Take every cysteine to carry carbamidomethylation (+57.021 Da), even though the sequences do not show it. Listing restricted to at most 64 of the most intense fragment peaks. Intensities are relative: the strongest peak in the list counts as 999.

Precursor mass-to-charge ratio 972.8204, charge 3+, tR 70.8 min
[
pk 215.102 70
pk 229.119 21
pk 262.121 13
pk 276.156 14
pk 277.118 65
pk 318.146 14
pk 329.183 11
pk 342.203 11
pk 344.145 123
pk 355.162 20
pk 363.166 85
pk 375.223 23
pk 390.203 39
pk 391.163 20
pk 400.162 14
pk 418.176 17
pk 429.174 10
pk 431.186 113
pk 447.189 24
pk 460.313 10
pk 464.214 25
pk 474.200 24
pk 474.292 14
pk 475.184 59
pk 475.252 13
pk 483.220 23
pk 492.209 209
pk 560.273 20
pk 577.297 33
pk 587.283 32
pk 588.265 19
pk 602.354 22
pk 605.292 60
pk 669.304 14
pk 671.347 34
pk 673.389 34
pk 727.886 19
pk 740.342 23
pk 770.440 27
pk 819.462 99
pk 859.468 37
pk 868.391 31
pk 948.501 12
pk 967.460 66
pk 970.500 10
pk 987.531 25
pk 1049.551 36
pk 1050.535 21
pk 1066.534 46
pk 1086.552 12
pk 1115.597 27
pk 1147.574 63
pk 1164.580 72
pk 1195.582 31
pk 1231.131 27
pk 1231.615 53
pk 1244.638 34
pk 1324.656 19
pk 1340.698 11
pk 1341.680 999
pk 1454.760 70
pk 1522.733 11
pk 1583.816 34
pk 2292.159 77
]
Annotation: {"475.252": "y_4", "673.389": "y_6", "770.440": "y_7", "2292.159": "y_22", "215.102": "b_2", "344.145": "b_3", "329.183": "y_3-NH3"}
Rank 1: DVELPAPPSTLSDAGHLTDTEPVVEQAK
Confidence: 0.60
Lower-ranked matches: none of these 0.40
Likely co-fragmented peptide: TNFEIPEQQWAQVVEK/2 at m/z 973.48, with y_2 276.156, b_3 363.166, y_3 375.223, y_4 474.292, b_4 492.209, y_5 602.354, b_5 605.292, y_7 859.468, y_8 987.531, y_11 1341.680, y_12 1454.760, y_13 1583.816

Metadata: The sample was taken from Sordaria macrospora. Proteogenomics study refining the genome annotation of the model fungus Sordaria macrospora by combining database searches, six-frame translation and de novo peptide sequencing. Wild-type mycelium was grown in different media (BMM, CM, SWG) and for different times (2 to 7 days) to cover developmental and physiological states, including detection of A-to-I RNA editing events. Experimental condition: strain: R19027 (wild type); genotype: wild type; genome: PRJNA391581; material: mycelium; time: 7 days; medium: BMM liquid medium; method: trypsin digestion, pH 8. Proteins were subjected to digestion with trypsin.